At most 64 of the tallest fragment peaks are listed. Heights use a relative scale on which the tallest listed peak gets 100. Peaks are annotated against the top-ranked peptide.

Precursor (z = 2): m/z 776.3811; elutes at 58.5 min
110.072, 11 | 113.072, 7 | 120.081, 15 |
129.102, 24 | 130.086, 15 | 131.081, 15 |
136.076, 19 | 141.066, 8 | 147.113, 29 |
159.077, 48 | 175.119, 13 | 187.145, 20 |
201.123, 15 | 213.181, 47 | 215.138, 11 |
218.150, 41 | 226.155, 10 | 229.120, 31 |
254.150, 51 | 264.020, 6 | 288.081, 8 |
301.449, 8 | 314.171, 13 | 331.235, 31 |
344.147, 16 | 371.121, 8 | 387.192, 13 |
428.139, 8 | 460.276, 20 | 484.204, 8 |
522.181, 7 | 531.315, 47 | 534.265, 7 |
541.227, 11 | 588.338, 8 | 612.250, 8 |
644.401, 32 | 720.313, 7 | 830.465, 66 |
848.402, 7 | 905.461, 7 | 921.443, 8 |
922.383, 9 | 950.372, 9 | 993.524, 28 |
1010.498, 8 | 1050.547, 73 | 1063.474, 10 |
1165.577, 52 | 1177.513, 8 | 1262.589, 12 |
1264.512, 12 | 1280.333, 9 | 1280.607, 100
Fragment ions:
147.11	y1 +K
218.15	y2 +A
331.24	y3 +I
460.28	y4 +E
531.32	y5 +A
644.40	y6 +I
830.47	y7 +E[Carbamidomethyl]
993.52	y8 +Y
1050.55	y9 +G
1165.58	y10 +D
1280.61	y11 +D
159.08	b2 +GT
387.19	b4 +ID
129.10	y1-H2O
130.09	y1-NH3
201.12	y2-NH3
1262.59	y11-H2O
141.07	b2-H2O
254.15	b3-H2O
484.20	b5-H2O
541.23	b6-H2O
131.08	a2
187.15	internal TI-CO
215.14	internal TI
229.12	internal ID
288.08	internal DDG
314.17	internal IAE
344.15	internal IDD
522.18	internal DGYE[Carbamidomethyl]
136.08	Y immonium
Peptide matches:
1) GTIDDGYE[Carbamidomethyl]IAEIAK, 90%
Modifications: carbamidomethylation on E8
Calculated monoisotopic mass: 1550.7464 Da
Matched intensity: 78%
Cleavages seen: 12 of 13
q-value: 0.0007

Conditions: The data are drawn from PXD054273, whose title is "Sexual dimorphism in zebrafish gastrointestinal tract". The biological material was derived from Danio rerio. The digesting enzyme was trypsin. How were the spectra acquired? On Q Exactive HF, using HCD.